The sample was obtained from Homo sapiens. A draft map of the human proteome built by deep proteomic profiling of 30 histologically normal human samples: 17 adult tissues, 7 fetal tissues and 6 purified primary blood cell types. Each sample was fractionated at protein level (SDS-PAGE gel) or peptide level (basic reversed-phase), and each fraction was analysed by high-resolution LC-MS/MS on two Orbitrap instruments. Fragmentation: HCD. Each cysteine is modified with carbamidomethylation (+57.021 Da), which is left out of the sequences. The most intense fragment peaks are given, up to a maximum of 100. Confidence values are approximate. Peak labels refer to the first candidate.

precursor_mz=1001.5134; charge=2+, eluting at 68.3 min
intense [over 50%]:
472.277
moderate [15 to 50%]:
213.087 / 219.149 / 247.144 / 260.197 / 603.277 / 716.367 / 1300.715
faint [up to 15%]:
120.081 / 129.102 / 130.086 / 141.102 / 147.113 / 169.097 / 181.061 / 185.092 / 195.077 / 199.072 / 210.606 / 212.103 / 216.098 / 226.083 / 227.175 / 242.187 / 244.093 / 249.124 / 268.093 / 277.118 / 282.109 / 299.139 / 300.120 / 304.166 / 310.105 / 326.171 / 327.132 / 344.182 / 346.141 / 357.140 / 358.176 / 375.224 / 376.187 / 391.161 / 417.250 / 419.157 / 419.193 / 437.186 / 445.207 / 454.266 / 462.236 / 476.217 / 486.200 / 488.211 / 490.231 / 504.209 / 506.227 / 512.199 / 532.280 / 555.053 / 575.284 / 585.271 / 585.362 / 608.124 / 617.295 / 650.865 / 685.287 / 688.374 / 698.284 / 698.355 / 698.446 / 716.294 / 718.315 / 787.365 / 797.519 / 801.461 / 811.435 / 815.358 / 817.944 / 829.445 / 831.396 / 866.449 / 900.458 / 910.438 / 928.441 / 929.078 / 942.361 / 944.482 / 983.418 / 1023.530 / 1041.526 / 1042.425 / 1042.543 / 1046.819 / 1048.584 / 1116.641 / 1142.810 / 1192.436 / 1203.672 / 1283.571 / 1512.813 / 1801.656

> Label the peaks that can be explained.
y1 at 147.113, y2 at 260.197, y3 at 375.224, y4 at 472.277, y5 at 585.362, y6 at 698.446, y7 at 797.519, y10 at 1116.641, y11 at 1203.672, y12 at 1300.715, y12^2 at 650.865, y14 at 1512.813, b2 at 247.144, b3 at 376.187, b4 at 490.231, y1-H2O at 129.102, y1-NH3 at 130.086, y2-H2O at 242.187, y4-H2O at 454.266, b3-H2O at 358.176, b6-NH3 at 685.287, b9-H2O at 983.418, a2 at 219.149, a4 at 462.236, PS internal at 185.092, NP internal at 212.103, PD internal at 213.087, EN-CO internal at 216.098, EN-H2O internal at 226.083, LI internal at 227.175, EN internal at 244.093, FE-CO internal at 249.124, FE internal at 277.118, DPS-H2O internal at 282.109, DPS internal at 300.120, GFV internal at 304.166, IPD internal at 326.171, NPD internal at 327.132, PSDG internal at 357.140, FEN internal at 391.161, GFVL internal at 417.250, DGFV internal at 419.193, FENP internal at 488.211, PSDGF internal at 504.209, PDPSD internal at 512.199, PSDGFV internal at 603.277, imm(F) at 120.081

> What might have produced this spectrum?
1) VFENPDPSDGFVLIPDLK (prob. 99%)